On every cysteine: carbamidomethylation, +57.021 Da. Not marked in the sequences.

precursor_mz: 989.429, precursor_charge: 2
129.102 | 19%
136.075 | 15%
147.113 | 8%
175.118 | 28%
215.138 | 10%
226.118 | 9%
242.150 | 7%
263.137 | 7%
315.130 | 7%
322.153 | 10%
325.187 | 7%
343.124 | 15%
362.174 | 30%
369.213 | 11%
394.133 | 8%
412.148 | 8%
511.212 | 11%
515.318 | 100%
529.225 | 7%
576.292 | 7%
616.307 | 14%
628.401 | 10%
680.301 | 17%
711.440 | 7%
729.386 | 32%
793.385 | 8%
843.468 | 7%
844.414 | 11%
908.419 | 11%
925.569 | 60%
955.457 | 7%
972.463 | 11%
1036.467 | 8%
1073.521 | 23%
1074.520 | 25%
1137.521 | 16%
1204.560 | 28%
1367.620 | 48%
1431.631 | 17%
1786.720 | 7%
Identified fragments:
y1 175.118
y2 322.153
y6 680.301
y7 793.385
y8 908.419
y9 1036.467
y10 1137.521
y12 1431.631
y6-64 616.307
y7-64 729.386
y8-64 844.414
y10-64 1073.521
y11-64 1204.560
y12-64 1367.620
b4-18 343.124
b6-18 529.225
b17-17 1786.720
Y immonium 136.075
y10-64 13C 1074.520
Best hit: SDGTSVYMTQDIGTAEM[Oxidation]R
Reliability: 90%
Other contenders: -
Modifications: oxidation on M17; Elemental formula: C79H128N22O33S2; Monoisotopic mass: 1976.8456 Da; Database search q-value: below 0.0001; From protein: Arginine--tRNA ligase (argS, A0A2G8I9R8); Location: 407-424; Taxon: Prevotella intermedia; Observed mass: 1976.843 Da

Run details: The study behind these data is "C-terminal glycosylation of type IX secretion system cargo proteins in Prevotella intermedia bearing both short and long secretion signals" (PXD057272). Sample source (organism): Prevotella intermedia ATCC 25611 = DSM 20706. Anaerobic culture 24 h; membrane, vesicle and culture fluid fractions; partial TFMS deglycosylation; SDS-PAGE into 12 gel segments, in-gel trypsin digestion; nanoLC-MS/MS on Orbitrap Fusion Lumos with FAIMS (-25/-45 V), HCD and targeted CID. Recorded for this sample: strain: ATCC 25611; medium: brain-heart infusion and tryptic soy broth with hemin, vitamin K and cysteine; time: 24 h growth. The proteins were cleaved with trypsin. Spectra were acquired on Orbitrap Fusion Lumos.